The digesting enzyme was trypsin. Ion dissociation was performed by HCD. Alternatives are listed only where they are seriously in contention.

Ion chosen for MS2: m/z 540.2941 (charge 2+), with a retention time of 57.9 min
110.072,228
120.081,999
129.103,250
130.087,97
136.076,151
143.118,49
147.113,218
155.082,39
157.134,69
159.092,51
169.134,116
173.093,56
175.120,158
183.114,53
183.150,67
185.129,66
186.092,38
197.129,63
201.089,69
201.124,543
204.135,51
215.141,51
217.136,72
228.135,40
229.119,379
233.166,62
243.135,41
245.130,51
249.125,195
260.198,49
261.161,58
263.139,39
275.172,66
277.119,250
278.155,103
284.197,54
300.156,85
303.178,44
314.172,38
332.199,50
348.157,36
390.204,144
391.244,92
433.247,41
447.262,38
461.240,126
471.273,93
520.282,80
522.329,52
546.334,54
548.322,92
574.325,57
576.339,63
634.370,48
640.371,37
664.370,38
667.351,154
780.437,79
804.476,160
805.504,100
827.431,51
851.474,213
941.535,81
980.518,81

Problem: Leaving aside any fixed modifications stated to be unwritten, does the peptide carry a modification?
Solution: No reportable modification.

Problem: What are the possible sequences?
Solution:
1. VEALFELMK (0.99)

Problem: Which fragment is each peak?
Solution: Imm-F 120.081, y_1-H2O 129.103, y_1-NH3 130.087, y_1 147.113, int AL-CO 157.134, int EA-CO 173.093, int AL 185.129, int EA 201.089, a_2 201.124, int EL-CO 215.141, b_2 229.119, int LF-CO 233.166, int EL 243.135, int FE-CO 249.125, int LF 261.161, int FE 277.119, y_2 278.155, b_3 300.156, int EAL 314.172, int ALF 332.199, int LFE 390.204, int EALF 461.240, y_4 520.282, y_5 667.351, y_6 780.437, y_7 851.474, y_8 980.518

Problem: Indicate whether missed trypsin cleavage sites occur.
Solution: Count: 0.

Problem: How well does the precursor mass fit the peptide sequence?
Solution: The m/z calculates to 540.2939, so the error is +0.4 ppm.

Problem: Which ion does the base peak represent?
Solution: You are looking at Imm-F at m/z 120.081, which corresponds to the immonium ion of phenylalanine.